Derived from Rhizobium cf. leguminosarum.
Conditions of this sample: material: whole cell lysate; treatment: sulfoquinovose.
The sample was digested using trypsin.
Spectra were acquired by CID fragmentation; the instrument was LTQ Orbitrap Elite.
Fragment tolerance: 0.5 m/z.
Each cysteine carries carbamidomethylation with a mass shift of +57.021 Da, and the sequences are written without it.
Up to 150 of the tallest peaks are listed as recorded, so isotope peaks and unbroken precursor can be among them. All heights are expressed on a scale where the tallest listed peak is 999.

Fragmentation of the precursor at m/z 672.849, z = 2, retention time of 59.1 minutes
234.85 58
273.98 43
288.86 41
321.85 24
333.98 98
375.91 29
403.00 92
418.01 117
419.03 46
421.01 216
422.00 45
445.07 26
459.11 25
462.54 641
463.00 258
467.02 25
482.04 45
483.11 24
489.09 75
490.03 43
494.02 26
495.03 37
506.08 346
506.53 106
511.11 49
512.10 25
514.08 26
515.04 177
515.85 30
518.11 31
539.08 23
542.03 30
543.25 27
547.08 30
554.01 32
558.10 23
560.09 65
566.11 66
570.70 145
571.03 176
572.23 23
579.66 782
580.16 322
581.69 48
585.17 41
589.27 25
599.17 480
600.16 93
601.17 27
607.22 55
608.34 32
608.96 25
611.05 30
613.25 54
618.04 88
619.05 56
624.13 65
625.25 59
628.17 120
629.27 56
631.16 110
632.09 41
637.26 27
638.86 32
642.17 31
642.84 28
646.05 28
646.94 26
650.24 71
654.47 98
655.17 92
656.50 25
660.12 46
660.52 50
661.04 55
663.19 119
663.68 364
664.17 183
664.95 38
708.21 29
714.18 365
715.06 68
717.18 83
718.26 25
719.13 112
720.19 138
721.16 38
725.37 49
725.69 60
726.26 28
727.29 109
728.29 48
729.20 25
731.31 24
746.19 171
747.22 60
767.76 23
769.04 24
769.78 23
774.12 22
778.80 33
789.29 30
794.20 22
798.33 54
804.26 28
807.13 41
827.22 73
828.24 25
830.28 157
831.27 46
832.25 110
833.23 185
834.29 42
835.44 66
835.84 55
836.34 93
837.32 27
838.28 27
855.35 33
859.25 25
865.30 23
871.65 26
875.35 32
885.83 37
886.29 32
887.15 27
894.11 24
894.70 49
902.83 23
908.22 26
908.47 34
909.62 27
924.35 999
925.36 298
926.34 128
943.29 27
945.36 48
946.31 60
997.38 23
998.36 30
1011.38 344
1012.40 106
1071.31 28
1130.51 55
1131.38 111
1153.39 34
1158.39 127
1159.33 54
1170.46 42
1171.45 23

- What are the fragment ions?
  273.98 [y(2) +VR], 599.17 [y(5) +PNN], 714.18 [y(6) +D], 924.35 [y(8) +PI], 462.54 [y(8)^2], 1011.38 [y(9) +S], 506.08 [y(9)^2], 1158.39 [y(10) +F], 579.66 [y(10)^2], 333.98 [b(3) +SVF], 421.01 [b(4) +S], 518.11 [b(5) +P], 631.16 [b(6) +I], 746.19 [b(7) +D], 1071.31 [b(10) +PNN], 1170.46 [b(11) +V], 403.00 [b(4)-18], 1153.39 [b(11)-17], 663.68 [precursor-18^2], 422.00 [b(4)+i], 600.16 [y(5)+i], 632.09 [b(6)+i], 715.06 [y(6)+i], 747.22 [b(7)+i], 925.36 [y(8)+i], 1012.40 [y(9)+i], 1159.33 [y(10)+i], 1171.45 [b(11)+i]

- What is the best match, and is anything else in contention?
  SVFSPIDPNNVR [secure]

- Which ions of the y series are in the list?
  y2, y5, y6, y8, y9 and y10.